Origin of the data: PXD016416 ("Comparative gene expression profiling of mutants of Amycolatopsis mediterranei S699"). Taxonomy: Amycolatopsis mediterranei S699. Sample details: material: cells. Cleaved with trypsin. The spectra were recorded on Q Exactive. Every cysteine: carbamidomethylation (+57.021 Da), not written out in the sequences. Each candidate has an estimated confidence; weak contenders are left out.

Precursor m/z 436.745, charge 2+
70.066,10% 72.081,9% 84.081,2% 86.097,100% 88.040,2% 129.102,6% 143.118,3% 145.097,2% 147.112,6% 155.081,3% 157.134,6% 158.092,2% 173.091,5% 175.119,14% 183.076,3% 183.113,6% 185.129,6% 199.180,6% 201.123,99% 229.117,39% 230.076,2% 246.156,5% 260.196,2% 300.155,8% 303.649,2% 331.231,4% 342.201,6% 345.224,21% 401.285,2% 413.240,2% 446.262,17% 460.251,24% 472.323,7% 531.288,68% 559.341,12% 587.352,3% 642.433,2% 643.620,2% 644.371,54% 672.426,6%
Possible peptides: {"DLLADVAR": "very strong"}
Monoisotopic mass: 871.4763 Da
Share of listed intensity explained: 81%
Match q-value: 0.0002
Species: Amycolatopsis mediterranei
Neutral mass: 871.475 Da
Residues the ladder does not order: D1-L2
Marked peaks: 86.097 -> imm(L/I) | 201.123 -> a2 | 531.288 -> y5 | 644.371 -> y6 | 229.117 -> b2 | 460.251 -> y4 | 345.224 -> y3 | 175.119 -> y1 | 72.081 -> imm(V) | 300.155 -> internal-LAD | 342.201 -> b3 | 157.134 -> internal-LA-CO | 185.129 -> internal-LA | 246.156 -> y2 | 158.092 -> y1-NH3 | 88.040 -> a1 | 413.240 -> b4
Likely co-fragmented peptide: EALIDALK (2+), giving 147.112 -> y1 | 260.196 -> y2 | 331.231 -> y3 | 446.262 -> y4 | 559.341 -> y5 | 672.426 -> y6